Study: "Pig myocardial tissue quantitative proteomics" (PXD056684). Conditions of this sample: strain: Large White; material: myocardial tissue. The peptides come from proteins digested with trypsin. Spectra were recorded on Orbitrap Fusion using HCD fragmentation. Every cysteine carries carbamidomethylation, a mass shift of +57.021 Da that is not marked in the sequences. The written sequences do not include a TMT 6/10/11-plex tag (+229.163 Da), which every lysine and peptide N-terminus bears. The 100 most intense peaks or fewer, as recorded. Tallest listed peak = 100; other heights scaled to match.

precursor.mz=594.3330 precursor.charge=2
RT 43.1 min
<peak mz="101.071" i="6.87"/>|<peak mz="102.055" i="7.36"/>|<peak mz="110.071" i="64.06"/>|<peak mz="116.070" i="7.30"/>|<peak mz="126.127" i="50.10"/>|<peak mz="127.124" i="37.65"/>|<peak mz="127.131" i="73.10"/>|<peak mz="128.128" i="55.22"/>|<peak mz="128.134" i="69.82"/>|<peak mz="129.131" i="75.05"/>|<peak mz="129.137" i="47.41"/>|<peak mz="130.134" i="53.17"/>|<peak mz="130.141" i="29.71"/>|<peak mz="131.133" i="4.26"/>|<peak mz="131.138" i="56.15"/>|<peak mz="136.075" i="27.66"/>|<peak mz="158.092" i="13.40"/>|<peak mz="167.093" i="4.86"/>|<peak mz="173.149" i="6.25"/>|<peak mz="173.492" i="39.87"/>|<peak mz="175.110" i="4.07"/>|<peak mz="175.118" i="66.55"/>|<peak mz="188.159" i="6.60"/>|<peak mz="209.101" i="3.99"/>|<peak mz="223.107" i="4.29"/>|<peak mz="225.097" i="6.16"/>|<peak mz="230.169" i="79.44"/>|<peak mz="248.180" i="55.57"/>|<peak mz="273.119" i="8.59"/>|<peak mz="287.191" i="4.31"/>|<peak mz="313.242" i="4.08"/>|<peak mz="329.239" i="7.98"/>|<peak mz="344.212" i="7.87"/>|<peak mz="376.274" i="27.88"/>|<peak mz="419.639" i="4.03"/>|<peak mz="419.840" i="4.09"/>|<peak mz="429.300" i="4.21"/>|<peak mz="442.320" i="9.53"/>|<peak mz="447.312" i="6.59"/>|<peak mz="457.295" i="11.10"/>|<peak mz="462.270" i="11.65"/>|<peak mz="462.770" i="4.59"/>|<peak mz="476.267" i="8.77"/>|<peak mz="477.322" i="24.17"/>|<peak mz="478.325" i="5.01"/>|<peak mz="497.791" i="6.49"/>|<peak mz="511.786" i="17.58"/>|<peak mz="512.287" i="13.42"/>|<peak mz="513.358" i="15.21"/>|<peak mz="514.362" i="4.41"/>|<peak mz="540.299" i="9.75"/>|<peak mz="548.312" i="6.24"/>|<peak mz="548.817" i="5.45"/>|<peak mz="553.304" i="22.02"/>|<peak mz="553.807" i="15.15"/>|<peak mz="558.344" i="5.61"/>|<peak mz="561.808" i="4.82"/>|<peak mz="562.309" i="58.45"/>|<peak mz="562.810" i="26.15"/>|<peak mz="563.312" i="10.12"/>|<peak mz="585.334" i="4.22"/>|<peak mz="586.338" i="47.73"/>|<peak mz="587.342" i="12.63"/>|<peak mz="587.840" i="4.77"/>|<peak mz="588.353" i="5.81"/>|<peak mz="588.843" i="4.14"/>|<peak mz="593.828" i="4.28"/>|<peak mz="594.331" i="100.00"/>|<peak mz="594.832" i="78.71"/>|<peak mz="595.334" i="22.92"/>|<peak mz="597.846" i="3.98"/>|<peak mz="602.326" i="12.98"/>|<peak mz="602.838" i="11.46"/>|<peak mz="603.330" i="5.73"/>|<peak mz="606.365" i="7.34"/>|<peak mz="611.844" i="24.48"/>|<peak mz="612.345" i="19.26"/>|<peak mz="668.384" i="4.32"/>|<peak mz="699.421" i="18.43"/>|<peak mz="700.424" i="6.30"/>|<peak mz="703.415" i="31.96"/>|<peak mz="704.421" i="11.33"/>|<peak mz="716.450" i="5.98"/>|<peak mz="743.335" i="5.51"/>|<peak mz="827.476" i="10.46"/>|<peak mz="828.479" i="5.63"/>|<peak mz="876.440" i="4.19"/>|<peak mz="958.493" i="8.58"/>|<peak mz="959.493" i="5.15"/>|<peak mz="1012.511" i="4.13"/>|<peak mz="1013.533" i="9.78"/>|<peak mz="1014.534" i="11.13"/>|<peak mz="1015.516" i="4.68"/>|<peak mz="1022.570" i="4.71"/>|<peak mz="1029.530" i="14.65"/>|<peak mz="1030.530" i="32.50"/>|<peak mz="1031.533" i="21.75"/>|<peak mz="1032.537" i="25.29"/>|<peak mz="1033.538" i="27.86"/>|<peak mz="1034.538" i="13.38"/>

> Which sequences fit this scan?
{"GGLELQADR": "confident"}

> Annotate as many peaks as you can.
101.071: immonium Q
102.055: immonium E
126.127: reporter ion
127.124: reporter ion
127.131: reporter ion
128.128: reporter ion
128.134: reporter ion
129.131: reporter ion
129.137: reporter ion
130.134: reporter ion
130.141: reporter ion
131.133: reporter ion
131.138: reporter ion
158.092: y1-NH3
175.118: y1
230.169: tag ion
273.119: y2-NH3
287.191: b1
344.212: b2
429.300: a3
457.295: b3
558.344: a4
586.338: b4
587.342: b4 13C
594.331: p^2
594.832: p^2 13C
595.334: p^2 13C2
602.326: y5
603.330: y5 13C
699.421: b5
700.424: b5 13C
827.476: b6
828.479: b6 13C
1013.533: b8
1014.534: b8 13C